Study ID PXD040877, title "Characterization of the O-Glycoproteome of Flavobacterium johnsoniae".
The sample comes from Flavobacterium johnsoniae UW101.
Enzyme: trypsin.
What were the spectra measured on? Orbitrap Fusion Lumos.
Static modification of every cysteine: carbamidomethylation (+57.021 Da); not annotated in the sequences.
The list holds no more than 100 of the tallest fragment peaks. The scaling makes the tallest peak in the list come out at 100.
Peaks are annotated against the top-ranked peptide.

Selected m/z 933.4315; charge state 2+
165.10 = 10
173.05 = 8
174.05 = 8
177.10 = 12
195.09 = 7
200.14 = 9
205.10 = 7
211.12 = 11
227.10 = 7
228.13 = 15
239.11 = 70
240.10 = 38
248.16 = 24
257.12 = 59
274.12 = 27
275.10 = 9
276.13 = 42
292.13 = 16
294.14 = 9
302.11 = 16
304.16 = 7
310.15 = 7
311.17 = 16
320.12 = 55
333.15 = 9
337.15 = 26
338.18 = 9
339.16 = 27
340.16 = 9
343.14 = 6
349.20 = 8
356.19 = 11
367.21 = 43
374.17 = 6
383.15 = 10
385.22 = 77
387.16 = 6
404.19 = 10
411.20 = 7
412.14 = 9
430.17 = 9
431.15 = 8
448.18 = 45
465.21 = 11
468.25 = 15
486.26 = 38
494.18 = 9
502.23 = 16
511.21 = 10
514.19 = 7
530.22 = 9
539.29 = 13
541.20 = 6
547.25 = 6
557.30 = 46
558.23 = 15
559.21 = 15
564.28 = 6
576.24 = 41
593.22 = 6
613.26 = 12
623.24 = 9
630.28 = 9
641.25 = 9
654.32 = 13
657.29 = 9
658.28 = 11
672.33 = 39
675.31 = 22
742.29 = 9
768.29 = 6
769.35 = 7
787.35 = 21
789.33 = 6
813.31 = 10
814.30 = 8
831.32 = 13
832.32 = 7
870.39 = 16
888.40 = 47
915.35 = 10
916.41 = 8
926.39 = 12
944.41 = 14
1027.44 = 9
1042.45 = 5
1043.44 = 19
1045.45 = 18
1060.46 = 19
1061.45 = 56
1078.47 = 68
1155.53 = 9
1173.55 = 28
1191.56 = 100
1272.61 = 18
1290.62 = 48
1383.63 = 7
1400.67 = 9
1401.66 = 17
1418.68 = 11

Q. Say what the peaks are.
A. y2 (248.16) | y3 (385.22) | y4 (486.26) | y5 (557.30) | y6 (672.33) | y7 (787.35) | y8 (888.40) | y9 (1078.47) | y10 (1191.56) | y11 (1290.62) | y12 (1418.68) | b2 (173.05) | b3 (320.12) | b4 (448.18) | b5 (576.24) | b6 (675.31) | y3-H2O (367.21) | y4-H2O (468.25) | y5-H2O (539.29) | y6-H2O (654.32) | y7-H2O (769.35) | y8-H2O (870.39) | y9-H2O (1060.46) | y9-NH3 (1061.45) | y10-H2O (1173.55) | y11-H2O (1272.61) | y12-H2O (1400.67) | y12-NH3 (1401.66) | b3-H2O (302.11) | b4-H2O (430.17) | b4-NH3 (431.15) | b5-H2O (558.23) | b5-NH3 (559.21) | b6-H2O (657.29) | b6-NH3 (658.28) | a3 (292.13) | internal-GF-CO (177.10) | internal-QV-CO (200.14) | internal-GF (205.10) | internal-TH-CO (211.12) | internal-QV (228.13) | internal-TH (239.11) | internal-QQ (257.12) | internal-FQ (276.13) | internal-IW(kyn) (304.16) | internal-ATH (310.15) | internal-GFQ (333.15) | internal-THT (340.16) | internal-QQV (356.19) | internal-FQQ (404.19) | internal-ATHT (411.20)

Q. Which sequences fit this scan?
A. DGFQQVIW(kyn)TDDATHTK
Chance of being right: 90%

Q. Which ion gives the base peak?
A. That peak, m/z 1191.56, is y10: the last 10 residues (IWTDDATHTK), charge 1+.

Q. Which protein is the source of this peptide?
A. Branched-chain-amino-acid aminotransferase (Fjoh_4770, A5FAK5), residues 215 to 230.

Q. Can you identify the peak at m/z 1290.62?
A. The ion at m/z 1290.62 is y11, corresponding to the last 11 residues (VIWTDDATHTK), charge 1+.

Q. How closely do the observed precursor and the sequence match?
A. The error is -5.7 ppm relative to the theoretical m/z of 933.4369.